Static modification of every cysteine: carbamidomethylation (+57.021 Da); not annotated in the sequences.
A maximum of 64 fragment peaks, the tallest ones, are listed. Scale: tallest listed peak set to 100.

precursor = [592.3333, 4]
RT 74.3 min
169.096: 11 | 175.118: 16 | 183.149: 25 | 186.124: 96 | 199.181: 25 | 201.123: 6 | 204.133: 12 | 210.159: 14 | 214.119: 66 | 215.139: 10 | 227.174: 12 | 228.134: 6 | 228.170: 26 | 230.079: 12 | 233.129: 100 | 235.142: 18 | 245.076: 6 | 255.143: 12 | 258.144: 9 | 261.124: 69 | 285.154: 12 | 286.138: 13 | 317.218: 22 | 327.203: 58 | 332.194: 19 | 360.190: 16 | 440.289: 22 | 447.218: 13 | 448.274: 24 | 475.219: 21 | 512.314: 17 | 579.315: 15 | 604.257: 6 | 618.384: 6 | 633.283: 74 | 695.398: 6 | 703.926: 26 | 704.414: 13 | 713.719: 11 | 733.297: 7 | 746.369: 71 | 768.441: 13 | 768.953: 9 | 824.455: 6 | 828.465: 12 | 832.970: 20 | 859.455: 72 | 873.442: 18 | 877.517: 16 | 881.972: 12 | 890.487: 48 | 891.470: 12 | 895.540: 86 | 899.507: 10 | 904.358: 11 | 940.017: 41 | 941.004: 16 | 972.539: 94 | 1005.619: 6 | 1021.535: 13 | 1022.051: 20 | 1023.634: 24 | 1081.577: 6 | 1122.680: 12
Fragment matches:
317.218	y3
895.540	y8
448.274	y8^2
1023.634	y9
512.314	y9^2
1122.680	y10
618.384	y11^2
703.926	y13^2
768.441	y14^2
832.970	y15^2
890.487	y16^2
940.017	y17^2
1021.535	y18^2
713.719	y19^3
228.170	b2
824.455	y15-NH3^2
881.972	y16-NH3^2
210.159	b2-H2O
285.154	internal-GNL
286.138	internal-N[+0.9840]GI
327.203	internal-NLV
360.190	internal-VPY
475.219	internal-PYVD
604.257	internal-PYVDE
Ranking:
- KVPYVDEEGNLVKPLRPN[+0.9840]GIK (95%)
Modified residues: deamidation on N18; Molecular formula: C107H176N28O32; Calculated monoisotopic mass: 2365.3005 Da; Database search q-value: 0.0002; Source protein: UDP-N-acetylhexosamine pyrophosphorylase-like protein 1 (Uap1l1, Q3TW96); Position in protein: 360-380; Precursor neutral mass: 2365.304 Da; Stretches of unproven order: K1-V2, G9-N10, P14-N18, G19-K21

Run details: The biological material was derived from Mus musculus. Sample details: genotype: wild type. Digestion enzyme: trypsin. The peptide ions were fragmented by HCD.